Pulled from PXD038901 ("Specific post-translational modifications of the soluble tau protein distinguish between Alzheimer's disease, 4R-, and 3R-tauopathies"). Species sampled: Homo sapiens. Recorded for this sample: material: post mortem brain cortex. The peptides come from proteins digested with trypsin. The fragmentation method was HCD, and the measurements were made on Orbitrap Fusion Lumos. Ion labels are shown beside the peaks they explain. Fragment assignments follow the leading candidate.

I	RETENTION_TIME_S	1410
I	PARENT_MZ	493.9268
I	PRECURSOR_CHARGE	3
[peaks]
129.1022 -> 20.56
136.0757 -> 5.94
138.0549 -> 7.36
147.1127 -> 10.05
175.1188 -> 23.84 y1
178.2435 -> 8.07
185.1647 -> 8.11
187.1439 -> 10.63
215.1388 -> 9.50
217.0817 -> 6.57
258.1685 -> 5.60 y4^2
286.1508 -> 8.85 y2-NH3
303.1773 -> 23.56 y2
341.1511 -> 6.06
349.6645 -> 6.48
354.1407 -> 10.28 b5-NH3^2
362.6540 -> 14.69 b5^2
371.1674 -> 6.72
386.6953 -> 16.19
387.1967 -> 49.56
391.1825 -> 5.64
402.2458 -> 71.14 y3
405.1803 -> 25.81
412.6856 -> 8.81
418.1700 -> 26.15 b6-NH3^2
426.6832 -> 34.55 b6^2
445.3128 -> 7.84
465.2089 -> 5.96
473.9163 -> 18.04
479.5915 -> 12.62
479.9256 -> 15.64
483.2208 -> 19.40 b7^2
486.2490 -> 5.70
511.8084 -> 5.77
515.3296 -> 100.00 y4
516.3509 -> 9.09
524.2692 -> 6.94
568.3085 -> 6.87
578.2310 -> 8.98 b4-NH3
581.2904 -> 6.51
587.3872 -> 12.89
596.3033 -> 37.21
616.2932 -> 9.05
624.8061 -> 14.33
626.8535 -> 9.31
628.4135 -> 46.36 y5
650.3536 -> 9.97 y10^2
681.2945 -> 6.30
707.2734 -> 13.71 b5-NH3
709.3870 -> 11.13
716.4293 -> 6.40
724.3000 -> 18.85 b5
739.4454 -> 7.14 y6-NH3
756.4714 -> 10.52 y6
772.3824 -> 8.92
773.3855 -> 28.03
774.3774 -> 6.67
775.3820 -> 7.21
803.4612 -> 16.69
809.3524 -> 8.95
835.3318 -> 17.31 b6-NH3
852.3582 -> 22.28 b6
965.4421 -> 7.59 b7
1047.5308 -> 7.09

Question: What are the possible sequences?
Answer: (+43.01)-HREEEQLLVQR (prob. 85%)

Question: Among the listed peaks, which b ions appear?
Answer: b5, b6 and b7.

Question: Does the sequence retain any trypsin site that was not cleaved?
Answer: The sequence shows 1: after R2.

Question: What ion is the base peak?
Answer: m/z 515.3296 is identified as y4, representing the last 4 residues (LVQR), charge 1+.

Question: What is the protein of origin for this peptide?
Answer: Protein bassoon (BSN, Q9UPA5), residues 2404 to 2414.